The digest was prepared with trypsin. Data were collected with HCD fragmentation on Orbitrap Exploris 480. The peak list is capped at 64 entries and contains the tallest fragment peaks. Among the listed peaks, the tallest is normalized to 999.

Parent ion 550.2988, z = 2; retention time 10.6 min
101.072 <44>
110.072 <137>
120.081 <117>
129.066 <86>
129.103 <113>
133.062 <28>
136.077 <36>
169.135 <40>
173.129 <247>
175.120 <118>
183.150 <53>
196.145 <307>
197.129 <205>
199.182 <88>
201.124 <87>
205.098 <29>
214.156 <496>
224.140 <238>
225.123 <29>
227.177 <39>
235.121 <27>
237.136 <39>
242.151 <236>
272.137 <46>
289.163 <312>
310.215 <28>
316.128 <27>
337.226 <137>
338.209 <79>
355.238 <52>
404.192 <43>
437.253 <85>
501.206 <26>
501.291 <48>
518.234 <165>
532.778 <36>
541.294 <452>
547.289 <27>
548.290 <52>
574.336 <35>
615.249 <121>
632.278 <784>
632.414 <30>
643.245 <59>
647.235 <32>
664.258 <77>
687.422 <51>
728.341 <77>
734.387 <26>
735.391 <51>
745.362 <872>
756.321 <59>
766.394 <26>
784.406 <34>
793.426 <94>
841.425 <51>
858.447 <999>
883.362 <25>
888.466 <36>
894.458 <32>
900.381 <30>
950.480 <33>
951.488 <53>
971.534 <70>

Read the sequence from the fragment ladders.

The precursor ion (m/z 550.2988, charge 2+) has a neutral mass of 1098.583 Da.

The y ions, taken from the C-terminus, build up from water plus a proton (19.018):
y1 175.120: +156.102 = R
y2 289.163: +114.043 = N
y3 404.192: +115.029 = D
y4 518.234: +114.042 = N
y5 632.278: +114.044 = N
y6 745.362: +113.084 = L/I
y7 858.447: +113.085 = L/I
y8 971.534: +113.087 = L/I
From the last y ion to the intact peptide (MH+): 128.06 = Q

In the b series, reading runs from the N-terminus and begins at a proton (1.007):
b2 242.151: +241.144 = a gap consistent with L/I + Q
b3 355.238: +113.087 = L/I

The matched sequence, QIIINNDNR, has a theoretical mass of 1098.578 Da. Telling L from I takes more than these masses.

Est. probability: 99%
Peak assignments: y1 at 175.12; y2 at 289.16; y3 at 404.19; y4 at 518.23; y5 at 632.28; y6 at 745.36; y7 at 858.45; y8 at 971.53; b2 at 242.15; b3 at 355.24; y2-NH3 at 272.14; y4-NH3 at 501.21; y5-NH3 at 615.25; y6-NH3 at 728.34; y7-NH3 at 841.43; b2-H2O at 224.14; b2-NH3 at 225.12; b3-H2O at 337.23; b3-NH3 at 338.21; b7-H2O at 793.43; a1 at 101.07; a2 at 214.16; p-H2O(2+) at 541.29; internal II-CO at 199.18; internal II at 227.18